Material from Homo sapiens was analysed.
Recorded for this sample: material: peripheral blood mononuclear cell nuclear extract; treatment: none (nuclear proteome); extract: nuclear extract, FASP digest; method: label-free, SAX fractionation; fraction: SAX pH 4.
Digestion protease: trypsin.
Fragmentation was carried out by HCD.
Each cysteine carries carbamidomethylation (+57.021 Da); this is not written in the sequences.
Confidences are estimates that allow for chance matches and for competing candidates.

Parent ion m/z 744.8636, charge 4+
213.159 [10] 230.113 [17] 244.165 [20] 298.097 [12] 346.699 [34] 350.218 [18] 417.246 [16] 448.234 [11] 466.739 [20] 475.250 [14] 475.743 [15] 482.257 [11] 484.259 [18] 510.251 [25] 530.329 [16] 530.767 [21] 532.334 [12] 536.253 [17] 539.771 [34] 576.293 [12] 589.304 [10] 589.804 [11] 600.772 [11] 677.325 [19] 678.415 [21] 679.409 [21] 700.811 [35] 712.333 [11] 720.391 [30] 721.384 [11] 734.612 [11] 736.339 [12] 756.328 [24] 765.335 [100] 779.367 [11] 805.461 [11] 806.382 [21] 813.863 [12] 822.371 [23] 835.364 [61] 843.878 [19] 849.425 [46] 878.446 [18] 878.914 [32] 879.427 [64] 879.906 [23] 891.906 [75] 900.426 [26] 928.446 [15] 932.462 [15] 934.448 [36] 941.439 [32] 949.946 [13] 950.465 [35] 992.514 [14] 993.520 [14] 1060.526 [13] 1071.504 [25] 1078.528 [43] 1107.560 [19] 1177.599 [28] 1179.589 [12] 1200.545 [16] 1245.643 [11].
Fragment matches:
448.23 → y3+
576.29 → y4+
806.38 → y6+
934.45 → y7+
1071.50 → y8+
536.25 → y8++
1200.55 → y9+
600.77 → y9++
700.81 → y11++
765.34 → y12++
843.88 → y13++
900.43 → y14++
949.95 → y15++
213.16 → b2+
350.22 → b3+
510.25 → b4+
720.39 → b6+
849.43 → b7+
950.47 → b8+
475.74 → b8++
1078.53 → b9+
539.77 → b9++
1177.60 → b10+
589.30 → b10++
756.33 → y12-H2O++
835.36 → y13-NH3++
891.91 → y14-NH3++
941.44 → y15-NH3++
932.46 → b8-H2O+
466.74 → b8-H2O++
1060.53 → b9-H2O+
530.77 → b9-H2O++
482.26 → a4+
230.11 → internal-TQ
298.10 → internal-HC
589.80 → b10++ iso1
Top hit: LVHCPIETQVLR[+0.9840]EAEEHQETQCLR
Certainty: 0.99
Lower-ranked matches: none
Modifications: citrullination on R12; Calculated mass: 2975.4229 Da; Precursor mass error: +0.8 ppm; Cleavages seen: 17 of 23; From protein: Retinoic acid receptor responder protein 2 (RARRES2, Q99969); Taxon: Homo sapiens